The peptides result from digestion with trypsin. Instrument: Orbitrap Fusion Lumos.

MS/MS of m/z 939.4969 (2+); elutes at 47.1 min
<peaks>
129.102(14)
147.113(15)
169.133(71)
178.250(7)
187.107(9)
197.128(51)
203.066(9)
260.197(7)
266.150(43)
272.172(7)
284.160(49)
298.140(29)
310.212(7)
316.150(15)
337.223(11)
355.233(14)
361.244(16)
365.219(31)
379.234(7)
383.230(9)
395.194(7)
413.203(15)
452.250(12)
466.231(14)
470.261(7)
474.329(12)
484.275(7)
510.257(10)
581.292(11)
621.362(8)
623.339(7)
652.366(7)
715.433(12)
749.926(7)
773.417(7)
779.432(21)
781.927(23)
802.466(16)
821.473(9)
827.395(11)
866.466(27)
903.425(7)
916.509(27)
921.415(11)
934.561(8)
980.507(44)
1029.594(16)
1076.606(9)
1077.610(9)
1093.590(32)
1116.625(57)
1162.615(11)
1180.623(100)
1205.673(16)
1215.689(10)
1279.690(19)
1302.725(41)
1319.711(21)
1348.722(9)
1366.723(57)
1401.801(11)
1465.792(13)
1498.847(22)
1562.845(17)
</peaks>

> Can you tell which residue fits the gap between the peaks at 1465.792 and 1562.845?
Gap: 97.053 | Match: proline (P) | Residue mass: 97.053

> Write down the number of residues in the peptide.
18 residues.

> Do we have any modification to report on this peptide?
Yes, oxidation on M14.

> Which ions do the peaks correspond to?
y1-H2O 129.102 | y1 147.113 | int. PV-CO 169.133 | int. VS 187.107 | int. PV 197.128 | b2 203.066 | y2 260.197 | int. PVS-H2O 266.150 | int. PVS 284.160 | b3-H2O 298.140 | int. LPV 310.212 | b3 316.150 | y3 361.244 | int. PVSV 383.230 | b4-H2O 395.194 | b4 413.203 | int. PVSVS 470.261 | y4 474.329 | b6-H2O 581.292 | y5 621.362 | y7-CH4SO 715.433 | y15-CH4SO²⁺ 749.926 | y15-NH3²⁺ 773.417 | y7 779.432 | y15²⁺ 781.927 | y8-CH4SO 802.466 | y8 866.466 | y9-CH4SO 916.509 | y9 980.507 | y10-CH4SO 1029.594 | y10 1093.590 | y11-CH4SO 1116.625 | y11-H2O 1162.615 | y11 1180.623 | y12-CH4SO 1215.689 | y12 1279.690 | y13-CH4SO 1302.725 | y13-H2O 1348.722 | y13 1366.723 | y14-CH4SO 1401.801 | y14 1465.792 | y15-CH4SO 1498.847 | y15 1562.845

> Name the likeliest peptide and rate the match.
DSLPVSVSLNSGTM(+15.99)LTIK
Confidence: near certain

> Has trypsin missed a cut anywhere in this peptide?
It has none.

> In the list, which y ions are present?
y1, y2, y3, y4, y5, y7, y8, y9, y10, y11, y12, y13, y14 and y15.

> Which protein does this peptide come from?
DUF4840 domain-containing protein (CUB97_05870, A0A2M8M9E5), residues 68 to 85; number of other genes with the same peptide: 8.